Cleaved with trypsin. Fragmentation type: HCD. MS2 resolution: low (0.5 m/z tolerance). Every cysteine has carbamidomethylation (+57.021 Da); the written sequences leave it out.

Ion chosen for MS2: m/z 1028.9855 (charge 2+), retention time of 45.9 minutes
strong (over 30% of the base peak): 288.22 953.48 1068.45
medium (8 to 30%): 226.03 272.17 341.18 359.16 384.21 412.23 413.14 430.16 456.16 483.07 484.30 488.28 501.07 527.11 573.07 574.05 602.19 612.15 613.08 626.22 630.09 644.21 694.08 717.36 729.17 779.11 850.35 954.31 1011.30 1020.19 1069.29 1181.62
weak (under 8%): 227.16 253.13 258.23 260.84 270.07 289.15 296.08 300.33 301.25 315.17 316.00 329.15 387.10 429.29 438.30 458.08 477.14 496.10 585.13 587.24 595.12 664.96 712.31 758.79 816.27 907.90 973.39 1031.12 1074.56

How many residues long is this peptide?
18 residues in total.

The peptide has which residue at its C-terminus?
Arginine, symbol R.

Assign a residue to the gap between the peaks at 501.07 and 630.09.
It works out to 129.02, which fits glutamate (E) (residue mass 129.04).

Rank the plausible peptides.
  ENDAAEVFIDHVDQADIR (99%)

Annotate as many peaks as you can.
226.03,b2-H2O
288.22,y2
341.18,b3-H2O
359.16,b3
412.23,b4-H2O
430.16,b4
456.16,y4-H2O
484.30,b5-NH3
501.07,b5
602.19,a6 or y5
612.15,b6-H2O
630.09,b6
664.96,y11 2+
712.31,b7-NH3
717.36,y6
729.17,b7
779.11,y13 2+
953.48,y8
954.31,y8 iso1
1020.19,parent-H2O 2+
1068.45,y9
1069.29,y9 iso1
1181.62,y10

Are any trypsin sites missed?
It has none.

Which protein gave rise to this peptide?
Uncharacterized protein YhcB (yhcB, P54586), residues 27 to 44.